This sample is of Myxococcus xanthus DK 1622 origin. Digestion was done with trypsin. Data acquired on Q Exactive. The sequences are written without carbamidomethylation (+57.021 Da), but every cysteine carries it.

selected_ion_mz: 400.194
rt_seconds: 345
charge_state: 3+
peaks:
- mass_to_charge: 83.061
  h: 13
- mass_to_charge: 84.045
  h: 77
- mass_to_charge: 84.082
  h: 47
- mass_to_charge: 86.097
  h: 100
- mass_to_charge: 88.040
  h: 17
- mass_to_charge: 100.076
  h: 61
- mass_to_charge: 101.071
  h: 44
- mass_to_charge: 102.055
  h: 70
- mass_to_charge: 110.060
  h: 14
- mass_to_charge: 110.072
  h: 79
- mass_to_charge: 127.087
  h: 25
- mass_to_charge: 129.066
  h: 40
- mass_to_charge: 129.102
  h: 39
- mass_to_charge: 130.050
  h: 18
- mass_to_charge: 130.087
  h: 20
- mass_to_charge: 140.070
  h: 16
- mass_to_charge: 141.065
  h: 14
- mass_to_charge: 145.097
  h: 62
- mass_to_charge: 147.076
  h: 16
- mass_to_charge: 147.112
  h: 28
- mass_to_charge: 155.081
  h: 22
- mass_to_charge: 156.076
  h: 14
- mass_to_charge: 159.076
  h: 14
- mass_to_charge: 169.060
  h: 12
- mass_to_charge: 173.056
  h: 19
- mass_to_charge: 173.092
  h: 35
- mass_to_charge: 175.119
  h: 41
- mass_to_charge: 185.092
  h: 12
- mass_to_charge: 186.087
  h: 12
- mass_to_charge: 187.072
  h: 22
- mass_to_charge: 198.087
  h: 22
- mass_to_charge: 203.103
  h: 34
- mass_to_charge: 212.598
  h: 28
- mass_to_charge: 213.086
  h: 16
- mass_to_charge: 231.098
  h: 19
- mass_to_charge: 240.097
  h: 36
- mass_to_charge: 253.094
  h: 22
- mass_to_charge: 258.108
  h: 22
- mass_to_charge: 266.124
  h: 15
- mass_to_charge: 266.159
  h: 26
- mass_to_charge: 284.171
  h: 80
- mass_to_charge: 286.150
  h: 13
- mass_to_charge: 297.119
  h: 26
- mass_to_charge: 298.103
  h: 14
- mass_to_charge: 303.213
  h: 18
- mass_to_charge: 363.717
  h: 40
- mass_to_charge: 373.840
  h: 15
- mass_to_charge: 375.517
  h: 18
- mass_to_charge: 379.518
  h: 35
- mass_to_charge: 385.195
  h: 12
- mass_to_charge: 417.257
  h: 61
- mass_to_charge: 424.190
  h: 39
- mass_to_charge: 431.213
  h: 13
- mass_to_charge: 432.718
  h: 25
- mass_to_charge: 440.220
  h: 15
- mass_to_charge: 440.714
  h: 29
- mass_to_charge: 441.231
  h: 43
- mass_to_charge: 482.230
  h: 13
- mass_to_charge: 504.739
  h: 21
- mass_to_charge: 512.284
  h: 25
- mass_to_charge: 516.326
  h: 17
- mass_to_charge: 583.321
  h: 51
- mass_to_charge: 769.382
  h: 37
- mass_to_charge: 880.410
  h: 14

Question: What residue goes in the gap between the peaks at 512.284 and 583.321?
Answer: The gap comes to 71.037. The residue that fits is alanine (A), residue mass 71.037.

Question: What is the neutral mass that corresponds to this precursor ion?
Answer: Computed: 1197.560 Da. Method: (m/z − 1.00728) × 3.

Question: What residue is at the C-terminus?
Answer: Lysine [K].

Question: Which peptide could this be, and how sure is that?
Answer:
1. ATEQGEALDHK 99%

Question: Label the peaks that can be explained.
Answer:
147.112,y(1) +K
284.171,y(2) +H
512.284,y(4) +LD
583.321,y(5) +A
769.382,y(7) +GE
385.195,y(7)(2+)
173.092,b(2) +AT
129.102,y(1)-H2O
130.087,y(1)-NH3
266.159,y(2)-H2O
880.410,y(8)-NH3
440.220,y(8)-H2O(2+)
440.714,y(8)-NH3(2+)
504.739,y(9)-H2O(2+)
155.081,b(2)-H2O
145.097,a(2)
240.097,GEA-H2O internal
258.108,GEA internal
84.045,E-H2O immonium
84.082,K-NH3 immonium
86.097,L/I immonium
88.040,D immonium
101.071,Q immonium
102.055,E immonium
110.072,H immonium

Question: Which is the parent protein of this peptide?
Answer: Phosphoenolpyruvate carboxylase (ppc, Q1D3N4), residues 620 to 630.

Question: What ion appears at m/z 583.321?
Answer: That peak, m/z 583.321, is y(5): the last 5 residues (ALDHK), charge 1+.

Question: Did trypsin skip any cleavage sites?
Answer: There are none.